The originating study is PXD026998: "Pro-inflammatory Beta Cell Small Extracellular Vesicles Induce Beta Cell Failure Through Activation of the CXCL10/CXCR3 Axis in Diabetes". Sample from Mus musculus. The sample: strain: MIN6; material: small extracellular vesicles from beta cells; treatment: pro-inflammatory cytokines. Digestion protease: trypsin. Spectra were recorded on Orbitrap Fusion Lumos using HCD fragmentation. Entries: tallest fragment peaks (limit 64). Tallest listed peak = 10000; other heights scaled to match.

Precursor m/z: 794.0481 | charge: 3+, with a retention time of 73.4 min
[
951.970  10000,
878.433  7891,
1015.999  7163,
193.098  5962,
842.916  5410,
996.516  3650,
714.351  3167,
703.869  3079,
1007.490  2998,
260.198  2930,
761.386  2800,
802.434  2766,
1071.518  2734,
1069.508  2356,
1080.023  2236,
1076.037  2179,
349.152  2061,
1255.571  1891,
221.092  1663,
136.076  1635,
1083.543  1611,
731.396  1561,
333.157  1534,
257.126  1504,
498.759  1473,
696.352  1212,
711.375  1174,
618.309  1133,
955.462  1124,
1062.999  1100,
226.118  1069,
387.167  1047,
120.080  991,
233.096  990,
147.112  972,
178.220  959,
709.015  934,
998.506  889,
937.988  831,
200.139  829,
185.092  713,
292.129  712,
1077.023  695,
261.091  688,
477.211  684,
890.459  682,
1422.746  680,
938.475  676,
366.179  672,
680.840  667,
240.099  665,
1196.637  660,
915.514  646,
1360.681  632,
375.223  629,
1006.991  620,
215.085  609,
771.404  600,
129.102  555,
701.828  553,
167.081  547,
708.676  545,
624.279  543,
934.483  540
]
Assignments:
m/z 120.080: immonium F
m/z 129.102: y1-H2O
m/z 136.076: immonium Y
m/z 147.112: y1
m/z 193.098: a2
m/z 221.092: b2
m/z 257.126: int. QQ
m/z 260.198: y2
m/z 292.129: int. YQ
m/z 349.152: b3
m/z 375.223: y3
m/z 477.211: b4
m/z 618.309: y5
m/z 624.279: b5
m/z 703.869: y12²⁺
m/z 731.396: y6
m/z 761.386: y13²⁺
m/z 802.434: y7
m/z 842.916: y14²⁺
m/z 878.433: y15²⁺
m/z 915.514: y8
m/z 951.970: y16²⁺
m/z 1006.991: y17-H2O²⁺
m/z 1007.490: y17-NH3²⁺
m/z 1015.999: y17²⁺
m/z 1071.518: y18-NH3²⁺
m/z 1080.023: y18²⁺
Potential peptides:
* GYQQFAYDGRDYIALNEDLK at M+1 (probable, 90%)
Modifications: none
Chemical formula: C107H155N27O35
Theoretical neutral mass: 2378.1179 Da
Intensity explained: 64%
Cleavages seen: 14 of 19
Precursor neutral mass: 2379.122 Da (M+1 peak)
Stretches of unproven order: G1-Y2, G9-Y12, N16-E17